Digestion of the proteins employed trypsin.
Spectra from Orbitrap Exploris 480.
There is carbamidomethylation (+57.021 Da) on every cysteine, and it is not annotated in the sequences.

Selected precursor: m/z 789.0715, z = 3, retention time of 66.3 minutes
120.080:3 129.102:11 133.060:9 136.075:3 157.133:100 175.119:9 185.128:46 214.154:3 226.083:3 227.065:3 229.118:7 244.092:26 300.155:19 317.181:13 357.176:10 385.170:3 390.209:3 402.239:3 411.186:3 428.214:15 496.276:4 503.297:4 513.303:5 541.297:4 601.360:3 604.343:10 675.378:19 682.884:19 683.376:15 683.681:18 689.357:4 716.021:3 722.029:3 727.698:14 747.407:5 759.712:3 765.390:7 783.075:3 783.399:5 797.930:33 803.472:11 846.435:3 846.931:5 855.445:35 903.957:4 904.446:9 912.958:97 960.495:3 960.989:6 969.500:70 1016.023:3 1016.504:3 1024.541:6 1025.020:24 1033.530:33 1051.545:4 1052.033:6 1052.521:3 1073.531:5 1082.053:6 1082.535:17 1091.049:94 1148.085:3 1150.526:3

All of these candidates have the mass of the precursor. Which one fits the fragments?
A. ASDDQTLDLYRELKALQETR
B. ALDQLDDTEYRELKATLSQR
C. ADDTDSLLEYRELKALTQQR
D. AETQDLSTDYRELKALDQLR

Chosen: B (ALDQLDDTEYRELKATLSQR).

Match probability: 99%
Identified fragments: 136.08 immonium Y, 157.13 a2, 175.12 y1, 185.13 b2, 229.12 int. LD, 244.09 int. DQ, 300.16 b3, 357.18 int. LDQ, 390.21 y3, 402.24 y7^2, 411.19 b4-17, 428.21 b4, 503.30 y4, 513.30 a5, 541.30 b5, 604.34 y5, 675.38 y6, 682.88 y11^2, 689.36 y17^3, 727.70 y18^3, 747.41 y12^2, 765.39 y19^3, 783.40 precursor-17^3, 797.93 y13^2, 803.47 y7, 846.44 y14-18^2, 846.93 y14-17^2, 855.45 y14^2, 903.96 y15-18^2, 904.45 y15-17^2, 912.96 y15^2, 960.50 y16-18^2, 960.99 y16-17^2, 969.50 y16^2, 1025.02 y17-17^2, 1033.53 y17^2, 1082.54 y18-17^2, 1091.05 y18^2